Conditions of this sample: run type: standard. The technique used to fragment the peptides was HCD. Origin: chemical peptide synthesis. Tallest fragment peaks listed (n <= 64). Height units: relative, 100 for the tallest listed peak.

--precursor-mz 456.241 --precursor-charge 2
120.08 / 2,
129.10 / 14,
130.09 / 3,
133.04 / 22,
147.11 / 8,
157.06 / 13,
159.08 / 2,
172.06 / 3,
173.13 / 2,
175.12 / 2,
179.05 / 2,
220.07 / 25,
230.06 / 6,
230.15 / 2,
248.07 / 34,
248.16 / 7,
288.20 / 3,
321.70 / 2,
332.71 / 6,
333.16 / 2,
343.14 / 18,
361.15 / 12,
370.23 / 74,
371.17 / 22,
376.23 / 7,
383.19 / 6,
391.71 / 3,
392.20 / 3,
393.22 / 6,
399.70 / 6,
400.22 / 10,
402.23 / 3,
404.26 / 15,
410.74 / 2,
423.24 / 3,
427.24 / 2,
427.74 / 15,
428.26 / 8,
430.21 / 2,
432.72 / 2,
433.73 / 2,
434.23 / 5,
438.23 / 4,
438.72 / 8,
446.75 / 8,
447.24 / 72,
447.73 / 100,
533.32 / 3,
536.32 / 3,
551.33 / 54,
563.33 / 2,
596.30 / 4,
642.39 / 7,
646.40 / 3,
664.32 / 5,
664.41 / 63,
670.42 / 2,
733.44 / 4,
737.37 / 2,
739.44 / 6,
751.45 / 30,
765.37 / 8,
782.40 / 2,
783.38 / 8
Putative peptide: C[Carbamidomethyl]SLFRTK, very high, 99%
PTMs: carbamidomethylation on C1
Elemental formula: C39H66N12O11S
Calculated monoisotopic mass: 910.4695 Da
Explained intensity: 68%
Bonds covered: 6 of 6
Observed mass: 910.467 Da
Stretches of unproven order: none
Assigned peaks: immonium F = 120.08, y1-H2O+ = 129.10, y1-NH3+ = 130.09, a1+ = 133.04, y1+ = 147.11, a2+ = 220.07, b2-H2O+ = 230.06, y2-H2O+ = 230.15, b2+ = 248.07, y2+ = 248.16, y5++ = 332.71, a3+ = 333.16, b3-H2O+ = 343.14, b3+ = 361.15, y6++ = 376.23, b6++ = 383.19, y3+ = 404.26, precursor-H2O++ = 447.24, precursor-NH3++ = 447.73, y4-H2O+ = 533.32, y4+ = 551.33, y5-H2O+ = 646.40, b5+ = 664.32, y5+ = 664.41, y6-H2O+ = 733.44, a6+ = 737.37, y6+ = 751.45, b6+ = 765.37